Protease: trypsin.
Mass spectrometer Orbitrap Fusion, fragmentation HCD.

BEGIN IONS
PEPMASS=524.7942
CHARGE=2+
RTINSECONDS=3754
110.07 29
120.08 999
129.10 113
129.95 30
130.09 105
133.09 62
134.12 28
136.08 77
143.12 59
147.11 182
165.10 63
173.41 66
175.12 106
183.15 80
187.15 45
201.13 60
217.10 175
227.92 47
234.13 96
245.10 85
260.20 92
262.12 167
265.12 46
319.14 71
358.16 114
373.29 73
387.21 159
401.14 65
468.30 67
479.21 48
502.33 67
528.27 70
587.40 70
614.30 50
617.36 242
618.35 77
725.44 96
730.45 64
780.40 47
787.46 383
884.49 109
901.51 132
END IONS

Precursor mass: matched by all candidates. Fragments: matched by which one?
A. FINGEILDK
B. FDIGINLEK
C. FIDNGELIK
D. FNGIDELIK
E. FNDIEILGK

D

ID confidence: confident
Explained peaks:
120.08,imm F
129.10,y1-H2O
130.09,y1-NH3
147.11,y1
234.13,a2
245.10,b2-NH3
260.20,y2
262.12,b2
319.14,b3
358.16,internal IDE
373.29,y3
502.33,y4
617.36,y5
730.45,y6
787.46,y7
884.49,y8-NH3
901.51,y8